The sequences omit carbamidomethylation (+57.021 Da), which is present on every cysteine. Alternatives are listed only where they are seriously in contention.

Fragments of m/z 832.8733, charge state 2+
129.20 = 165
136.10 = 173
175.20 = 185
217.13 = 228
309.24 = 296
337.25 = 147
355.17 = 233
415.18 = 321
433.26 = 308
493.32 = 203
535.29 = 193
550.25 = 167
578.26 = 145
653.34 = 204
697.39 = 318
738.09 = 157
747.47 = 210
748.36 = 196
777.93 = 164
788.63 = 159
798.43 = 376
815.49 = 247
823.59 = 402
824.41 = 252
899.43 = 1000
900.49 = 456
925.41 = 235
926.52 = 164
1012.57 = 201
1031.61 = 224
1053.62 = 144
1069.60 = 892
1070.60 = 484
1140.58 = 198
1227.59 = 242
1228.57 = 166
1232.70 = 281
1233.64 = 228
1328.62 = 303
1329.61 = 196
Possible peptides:
1. DTDTYGITTGFGSSSR (confidence 99%)
PTMs: none
Chemical formula: C69H105N19O29
Calculated mass: 1663.7326 Da
Explained intensity: 61%
Fragment ions:
175.20	y1
493.32	y5
697.39	y7
798.43	y8
899.43	y9
1012.57	y10
1069.60	y11
535.29	y11 2+
1232.70	y12
217.13	b2
433.26	b4
653.34	b6
415.18	b4-H2O
578.26	b5-H2O
823.59	parent-H2O 2+
136.10	Y immonium
900.49	y9 13C
1070.60	y11 13C
1233.64	y12 13C

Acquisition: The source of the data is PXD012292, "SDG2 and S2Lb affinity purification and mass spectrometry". Source species: Arabidopsis thaliana. Recorded for this sample: material: seedlings; time: 10 days old. The peptides result from digestion with trypsin. Spectrometer: Orbitrap Fusion. Expect fragment mass errors of up to 0.5 m/z.